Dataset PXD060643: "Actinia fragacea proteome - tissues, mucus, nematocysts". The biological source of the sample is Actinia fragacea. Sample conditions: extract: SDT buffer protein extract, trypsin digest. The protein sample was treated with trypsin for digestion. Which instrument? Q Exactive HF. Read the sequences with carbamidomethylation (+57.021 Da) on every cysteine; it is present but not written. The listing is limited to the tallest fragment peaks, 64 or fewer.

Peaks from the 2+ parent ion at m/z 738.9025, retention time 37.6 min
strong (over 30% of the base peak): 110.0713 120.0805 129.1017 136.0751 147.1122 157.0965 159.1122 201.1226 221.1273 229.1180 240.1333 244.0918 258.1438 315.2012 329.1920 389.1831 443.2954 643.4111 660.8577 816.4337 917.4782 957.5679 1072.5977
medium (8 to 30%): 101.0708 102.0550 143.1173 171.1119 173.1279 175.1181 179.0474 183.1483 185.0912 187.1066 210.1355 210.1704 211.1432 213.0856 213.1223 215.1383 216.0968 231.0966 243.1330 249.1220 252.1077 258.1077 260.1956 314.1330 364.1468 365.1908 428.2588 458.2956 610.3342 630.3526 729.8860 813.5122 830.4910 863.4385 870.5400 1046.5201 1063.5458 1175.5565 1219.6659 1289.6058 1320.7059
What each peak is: y1 +K (147.1122), y3 +PA (315.2012), y4 +K (443.2954), y6 +SI (643.4111), y8 +GI (813.5122), y9 +G (870.5400), y10 +S (957.5679), y11 +D (1072.5977), y12 +F (1219.6659), y12++ (610.3342), y13 +T (1320.7059), y13++ (660.8577), b2 +GV (157.0965), b3 +T (258.1438), y2-NH3 (201.1226), b3-H2O (240.1333), a2 (129.1017), internal GI-CO (143.1173), internal GI (171.1119), internal TF-CO (221.1273), internal TF (249.1220), internal TFD (364.1468), F immonium (120.0805)
Matches: {"GVTFDSGGISIKPAK": "fairly high"}
Theoretical neutral mass: 1475.7984 Da; Measured neutral mass: 1475.790 Da; Order not shown by the fragments: G1-V2, G8-I9, S10-I11, P13-A14